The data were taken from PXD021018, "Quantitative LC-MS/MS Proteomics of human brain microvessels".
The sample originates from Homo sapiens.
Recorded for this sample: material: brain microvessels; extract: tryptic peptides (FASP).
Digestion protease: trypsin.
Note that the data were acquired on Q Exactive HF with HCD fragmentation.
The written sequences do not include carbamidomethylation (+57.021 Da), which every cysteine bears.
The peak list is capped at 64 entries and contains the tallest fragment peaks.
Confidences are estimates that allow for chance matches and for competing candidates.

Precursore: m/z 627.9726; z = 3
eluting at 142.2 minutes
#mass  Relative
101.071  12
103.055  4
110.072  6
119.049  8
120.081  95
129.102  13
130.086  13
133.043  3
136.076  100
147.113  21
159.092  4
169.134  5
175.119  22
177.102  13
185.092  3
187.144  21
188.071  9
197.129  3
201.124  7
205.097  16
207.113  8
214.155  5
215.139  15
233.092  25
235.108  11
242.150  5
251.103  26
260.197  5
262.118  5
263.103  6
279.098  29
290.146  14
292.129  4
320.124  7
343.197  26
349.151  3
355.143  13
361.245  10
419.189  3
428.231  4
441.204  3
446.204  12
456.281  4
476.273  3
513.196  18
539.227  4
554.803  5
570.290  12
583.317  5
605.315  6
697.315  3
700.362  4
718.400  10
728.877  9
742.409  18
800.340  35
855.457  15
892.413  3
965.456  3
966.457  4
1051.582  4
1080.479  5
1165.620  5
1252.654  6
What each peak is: immonium H = 110.072, immonium F = 120.081, y1-18 = 129.102, y1-17 = 130.086, immonium Y = 136.076, y1 = 147.113, int(PV-28) = 169.134, int(FG-28) = 177.102, int(TL-28) = 187.144, int(PV) = 197.129, int(FG) = 205.097, int(FS-28) = 207.113, int(TL) = 215.139, int(FS) = 235.108, a2 = 251.103, y2 = 260.197, int(DF) = 263.103, b2 = 279.098, int(GFS) = 292.129, int(DFG) = 320.124, int(GFSG) = 349.151, y3 = 361.245, y7^2 = 428.231, y4 = 476.273, y10^2 = 554.803, y11^2 = 583.317, y5 = 605.315, y13^2 = 700.362, y6 = 718.400, y14^2 = 728.877, y7 = 855.457, y9 = 1051.582, y11 = 1165.620, y12 = 1252.654
Proposed sequence: YDFGFSGGPVHLEDTLK (prob. 99%)
Molecular formula: C87H124N20O27; Calculated mass: 1880.8945 Da; Matched intensity: 64%; Bond coverage: 14 of 16; Protein: Laminin subunit alpha-4 (LAMA4, Q16363); Species: Homo sapiens; Precursor neutral mass: 1880.896 Da; Termini: one end was not made by the enzyme; Order taken from the database: Y1-D2, P9-V10